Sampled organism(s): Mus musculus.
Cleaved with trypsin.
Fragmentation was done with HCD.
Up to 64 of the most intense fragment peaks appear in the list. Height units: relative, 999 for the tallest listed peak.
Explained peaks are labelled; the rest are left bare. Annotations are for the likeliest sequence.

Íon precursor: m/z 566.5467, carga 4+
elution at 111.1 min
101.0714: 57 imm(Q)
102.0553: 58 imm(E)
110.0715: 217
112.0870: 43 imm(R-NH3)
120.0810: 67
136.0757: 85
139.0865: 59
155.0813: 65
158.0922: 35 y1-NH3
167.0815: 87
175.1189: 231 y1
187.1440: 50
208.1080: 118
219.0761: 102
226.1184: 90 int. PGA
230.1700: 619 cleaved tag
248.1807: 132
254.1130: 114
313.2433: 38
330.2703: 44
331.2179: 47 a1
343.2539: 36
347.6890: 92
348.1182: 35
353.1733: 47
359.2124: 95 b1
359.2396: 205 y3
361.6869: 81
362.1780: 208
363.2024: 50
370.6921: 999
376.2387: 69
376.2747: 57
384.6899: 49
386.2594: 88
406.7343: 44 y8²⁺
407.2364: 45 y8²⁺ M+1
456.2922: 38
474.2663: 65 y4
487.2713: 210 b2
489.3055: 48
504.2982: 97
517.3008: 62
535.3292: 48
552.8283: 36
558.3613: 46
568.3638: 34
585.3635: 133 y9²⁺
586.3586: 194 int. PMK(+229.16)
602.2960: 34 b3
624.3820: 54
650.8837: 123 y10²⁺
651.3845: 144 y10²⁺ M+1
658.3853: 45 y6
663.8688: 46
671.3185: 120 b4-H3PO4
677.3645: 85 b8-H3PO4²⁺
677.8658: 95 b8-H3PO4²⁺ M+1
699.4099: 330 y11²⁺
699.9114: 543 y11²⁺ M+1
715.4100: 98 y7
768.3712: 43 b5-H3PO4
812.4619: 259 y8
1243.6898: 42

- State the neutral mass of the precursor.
  M = (m/z − 1.00728) × 4 = 2262.158 Da.

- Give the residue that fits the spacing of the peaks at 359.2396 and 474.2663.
  Delta = 115.0267; match: aspartate (D) (residue mass 115.0269).

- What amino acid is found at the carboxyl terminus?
  Arginine, symbol R.

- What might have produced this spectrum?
  * (+229.16)-EQDS(+79.97)PPMK(+229.16)PGALDAIR - high

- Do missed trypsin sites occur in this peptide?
  None were missed.

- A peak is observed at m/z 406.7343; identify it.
  m/z 406.7343 is assigned as y8²⁺, that is, the last 8 residues (PGALDAIR), charge 2+.

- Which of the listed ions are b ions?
  b1, b2 and b3.

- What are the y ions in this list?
  y1, y3, y4, y6, y7, y8, y9, y10 and y11.